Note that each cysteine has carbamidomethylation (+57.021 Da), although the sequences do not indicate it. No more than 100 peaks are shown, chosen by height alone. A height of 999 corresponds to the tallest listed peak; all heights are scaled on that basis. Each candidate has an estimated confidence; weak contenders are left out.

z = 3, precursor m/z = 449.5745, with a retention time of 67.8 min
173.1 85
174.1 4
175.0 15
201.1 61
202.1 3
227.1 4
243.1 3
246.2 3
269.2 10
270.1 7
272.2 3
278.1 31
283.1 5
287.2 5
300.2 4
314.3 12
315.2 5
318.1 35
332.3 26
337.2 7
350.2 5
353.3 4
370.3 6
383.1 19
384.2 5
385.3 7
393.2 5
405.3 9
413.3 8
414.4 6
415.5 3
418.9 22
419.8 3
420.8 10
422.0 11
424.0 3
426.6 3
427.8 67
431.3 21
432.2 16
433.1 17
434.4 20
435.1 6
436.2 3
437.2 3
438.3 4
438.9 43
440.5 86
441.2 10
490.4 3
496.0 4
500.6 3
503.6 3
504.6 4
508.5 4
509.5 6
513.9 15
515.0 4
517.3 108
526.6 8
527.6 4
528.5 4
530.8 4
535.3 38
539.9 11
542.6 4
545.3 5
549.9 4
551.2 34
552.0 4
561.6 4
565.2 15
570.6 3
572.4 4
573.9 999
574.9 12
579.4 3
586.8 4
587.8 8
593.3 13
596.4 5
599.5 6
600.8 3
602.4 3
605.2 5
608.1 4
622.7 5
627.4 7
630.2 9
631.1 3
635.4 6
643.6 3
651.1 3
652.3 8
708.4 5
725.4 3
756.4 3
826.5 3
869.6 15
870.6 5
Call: SLLERLNQDMK, probability 0.90
Chemical formula: C56H99N17O19S
Theoretical neutral mass: 1345.7024 Da
Mass error: -0.5 ppm
Explained intensity: 62%
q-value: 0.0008
Protein: Uncharacterized protein YqeY (yqeY, P54464)
Residues: 2-12
Neutral mass: 1345.702 Da
Order not fixed by the main ion series: S1-L2, E4-L6, N7-D9, M10-K11
Matched peaks: y(2) = 278.1, y(5)^2+ = 318.1, y(8)^2+ = 517.3, y(9)^2+ = 573.9, b(2) = 201.1, b(9)^2+ = 535.3, a(2) = 173.1

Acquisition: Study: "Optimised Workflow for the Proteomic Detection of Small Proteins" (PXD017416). organism=Bacillus subtilis subsp. subtilis str. 168. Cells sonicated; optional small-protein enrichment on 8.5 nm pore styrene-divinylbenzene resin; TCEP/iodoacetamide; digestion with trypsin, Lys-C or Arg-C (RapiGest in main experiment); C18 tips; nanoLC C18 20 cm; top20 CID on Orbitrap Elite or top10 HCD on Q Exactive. Sample conditions: strain: 168 trp+; material: cells; extract: Lys-C digest; method: LTQ Orbitrap Elite, CID. Protease: trypsin. Method used for fragmentation: CID. Fragment m/z values are accurate only to about 0.5.